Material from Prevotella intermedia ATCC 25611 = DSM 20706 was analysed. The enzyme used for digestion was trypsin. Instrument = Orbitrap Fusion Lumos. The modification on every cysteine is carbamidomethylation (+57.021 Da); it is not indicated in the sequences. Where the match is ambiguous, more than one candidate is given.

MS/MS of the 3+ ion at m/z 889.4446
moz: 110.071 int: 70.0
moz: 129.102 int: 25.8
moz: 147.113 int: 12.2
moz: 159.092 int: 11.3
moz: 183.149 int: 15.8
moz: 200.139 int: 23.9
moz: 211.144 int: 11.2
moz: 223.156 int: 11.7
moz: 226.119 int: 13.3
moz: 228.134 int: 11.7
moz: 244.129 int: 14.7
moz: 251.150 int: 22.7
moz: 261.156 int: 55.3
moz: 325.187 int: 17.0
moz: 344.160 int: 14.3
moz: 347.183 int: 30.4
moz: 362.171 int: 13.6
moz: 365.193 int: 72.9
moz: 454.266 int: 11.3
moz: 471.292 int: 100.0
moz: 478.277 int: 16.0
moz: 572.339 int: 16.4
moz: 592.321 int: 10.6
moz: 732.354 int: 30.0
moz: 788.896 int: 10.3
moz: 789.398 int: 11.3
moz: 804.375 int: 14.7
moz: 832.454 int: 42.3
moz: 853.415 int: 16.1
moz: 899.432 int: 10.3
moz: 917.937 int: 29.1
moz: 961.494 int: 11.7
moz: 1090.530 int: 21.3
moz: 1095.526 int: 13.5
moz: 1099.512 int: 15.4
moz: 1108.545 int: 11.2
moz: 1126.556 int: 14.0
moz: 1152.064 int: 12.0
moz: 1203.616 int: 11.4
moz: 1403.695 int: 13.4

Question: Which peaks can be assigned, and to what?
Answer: 147.113 is y(1) +K | 261.156 is y(2) +N | 471.292 is y(4) +PI | 572.339 is y(5) +T | 832.454 is y(7) +PY | 961.494 is y(8) +E | 1090.530 is y(9) +E | 1203.616 is y(10) +I | 1403.695 is y(12) +AE | 228.134 is b(2) +NL | 365.193 is b(3) +H | 478.277 is b(4) +L | 592.321 is b(5) +N | 1126.556 is b(10) | 732.354 is b(13)++ +HAE | 788.896 is b(14)++ +I | 853.415 is b(15)++ +E | 917.937 is b(16)++ +E | 129.102 is y(1)-H2O | 244.129 is y(2)-NH3 | 454.266 is y(4)-NH3 | 347.183 is b(3)-H2O | 1108.545 is b(10)-H2O | 200.139 is a(2) | 183.149 is internal PI-CO | 211.144 is internal PI | 223.156 is internal LH-CO | 251.150 is internal LH | 325.187 is internal PIN | 344.160 is internal PYT-H2O | 362.171 is internal PYT | 110.071 is imm H | 789.398 is b(14)++ 13C

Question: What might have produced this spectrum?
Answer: NLHLNFQSATHAEIEEPYTPINK [0.99]

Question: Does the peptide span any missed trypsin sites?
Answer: None present.

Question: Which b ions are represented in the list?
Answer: b2, b3, b4, b5, b10, b13, b14, b15 and b16.